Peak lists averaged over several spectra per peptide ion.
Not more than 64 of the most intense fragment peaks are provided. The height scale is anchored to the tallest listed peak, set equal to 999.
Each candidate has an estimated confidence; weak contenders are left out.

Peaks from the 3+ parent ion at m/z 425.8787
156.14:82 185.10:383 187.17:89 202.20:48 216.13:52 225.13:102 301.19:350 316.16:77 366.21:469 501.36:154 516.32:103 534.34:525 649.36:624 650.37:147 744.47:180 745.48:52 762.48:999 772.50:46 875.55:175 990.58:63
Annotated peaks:
y2-H2O+ 216.13
y5-H2O++ 316.16
y4-H2O+ 516.32
y4+ 534.34
y5+ 649.36
y5+ M+1 650.37
y6-H2O+ 744.47
y6+ 762.48
y7+ 875.55
y8+ 990.58
What it could be:
1. AVDDILDHYSK (prob. 99%)
Mods: none
Chemical formula: C56H86N14O20
Calculated monoisotopic mass: 1274.6143 Da
Bonds covered: 5 of 10
Stretches of unproven order: A1-D3, H8-K11

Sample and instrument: Origin (species): Zea mays. Which fragmentation method? HCD. Expect fragment mass errors of up to 0.5 m/z.